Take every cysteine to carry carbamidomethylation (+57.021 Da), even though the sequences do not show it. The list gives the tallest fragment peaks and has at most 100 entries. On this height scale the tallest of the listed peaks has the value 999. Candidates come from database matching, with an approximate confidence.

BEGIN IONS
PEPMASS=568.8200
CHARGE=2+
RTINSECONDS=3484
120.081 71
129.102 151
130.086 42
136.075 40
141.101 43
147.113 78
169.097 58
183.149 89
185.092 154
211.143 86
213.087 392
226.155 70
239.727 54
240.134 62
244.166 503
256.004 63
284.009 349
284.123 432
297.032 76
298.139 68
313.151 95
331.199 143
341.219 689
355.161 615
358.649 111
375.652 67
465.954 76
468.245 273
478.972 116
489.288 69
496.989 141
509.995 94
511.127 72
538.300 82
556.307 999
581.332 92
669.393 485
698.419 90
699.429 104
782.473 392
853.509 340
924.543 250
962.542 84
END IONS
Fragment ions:
147.113  y1
244.166  y2
331.199  y3
556.307  y6
669.393  y7
782.473  y8
853.509  y9
924.543  y10
213.087  b2
284.123  b3
355.161  b4
468.245  b5
581.332  b6
129.102  y1-H2O
130.086  y1-NH3
226.155  y2-H2O
538.300  y6-H2O
185.092  a2
141.101  internal PA-CO
169.097  internal PA
183.149  internal LP-CO
211.143  internal LP
240.134  internal PAA
313.151  internal PGAS
Hits: {"DPAALLPGASPK": 0.99}
Modifications: none
Chemical formula: C51H85N13O16
Error: +1.5 ppm
Explained intensity: 71%
Cleavages seen: 8 of 11
Protein: CapZ-interacting protein (RCSD1, Q6JBY9)
Organism: Homo sapiens

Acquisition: Sampled organism(s): Homo sapiens. Peptide fragmentation: HCD.